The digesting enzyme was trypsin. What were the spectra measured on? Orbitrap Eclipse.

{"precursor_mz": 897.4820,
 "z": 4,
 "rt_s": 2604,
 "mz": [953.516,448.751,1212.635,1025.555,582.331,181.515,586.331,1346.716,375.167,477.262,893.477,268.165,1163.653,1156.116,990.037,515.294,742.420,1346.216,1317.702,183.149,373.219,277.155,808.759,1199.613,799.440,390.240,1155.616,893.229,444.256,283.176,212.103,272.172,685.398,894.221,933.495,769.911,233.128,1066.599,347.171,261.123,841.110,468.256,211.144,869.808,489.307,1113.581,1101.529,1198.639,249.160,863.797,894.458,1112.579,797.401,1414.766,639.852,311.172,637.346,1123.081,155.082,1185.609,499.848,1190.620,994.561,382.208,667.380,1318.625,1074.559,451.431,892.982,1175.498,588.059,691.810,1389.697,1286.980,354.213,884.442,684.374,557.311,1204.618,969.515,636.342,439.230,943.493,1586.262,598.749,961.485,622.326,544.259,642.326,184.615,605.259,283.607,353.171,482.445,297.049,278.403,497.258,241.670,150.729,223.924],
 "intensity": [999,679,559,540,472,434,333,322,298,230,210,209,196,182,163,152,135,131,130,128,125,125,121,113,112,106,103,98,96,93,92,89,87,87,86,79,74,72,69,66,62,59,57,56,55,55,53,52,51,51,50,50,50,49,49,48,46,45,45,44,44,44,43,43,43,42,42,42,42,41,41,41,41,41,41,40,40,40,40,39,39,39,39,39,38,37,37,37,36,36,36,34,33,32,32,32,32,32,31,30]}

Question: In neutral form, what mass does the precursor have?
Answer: The m/z less the proton mass (1.00728), all multiplied by 4, is 3585.899 Da.

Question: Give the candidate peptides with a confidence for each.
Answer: LYLVM(ox)PHLESPGKGDVILAPYNPLGPGGVAAATPR
Confidence: 99%

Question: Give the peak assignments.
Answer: 272.172 = y2, 373.219 = y3, 444.256 = y4, 515.294 = y5, 586.331 = y6, 685.398 = y7, 742.420 = y8, 799.440 = y9, 448.751 = y10^2, 953.516 = y11, 477.262 = y11^2, 1066.599 = y12, 1163.653 = y13, 582.331 = y13^2, 277.155 = b2, 390.240 = b3, 489.307 = b4, 636.342 = b5, 1112.579 = b9, 1199.613 = b10, 769.911 = b14^2, 933.495 = b17^2, 990.037 = b18^2, 1025.555 = b19^2, 1155.616 = b21^2, 1212.635 = b22^2, 808.759 = b22^3, 841.110 = b23^3, 1317.702 = b24^2, 1346.216 = b25^2, 468.256 = y11-H2O^2, 249.160 = a2, 892.982 = precursor-H2O^4, 893.229 = precursor-NH3^4, 155.082 = internal PG, 183.149 = internal PL-CO, 211.144 = internal PL, 212.103 = internal NP, 233.128 = internal PY-CO, 261.123 = internal PY, 268.165 = internal PLG, 283.176 = internal PGK, 311.172 = internal PGGV, 375.167 = internal PYN, 382.208 = internal NPLG, 642.326 = internal PYNPLG, 893.477 = precursor-NH3^4 13C, 1113.581 = b9 13C, 1156.116 = b21^2 13C, 1346.716 = b25^2 13C

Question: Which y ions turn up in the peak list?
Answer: y2, y3, y4, y5, y6, y7, y8, y9, y10, y11, y12 and y13.

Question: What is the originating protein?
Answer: Flagellar associated protein (CHLRE_06g285900v5, A0A2K3DQ36), residues 236 to 270.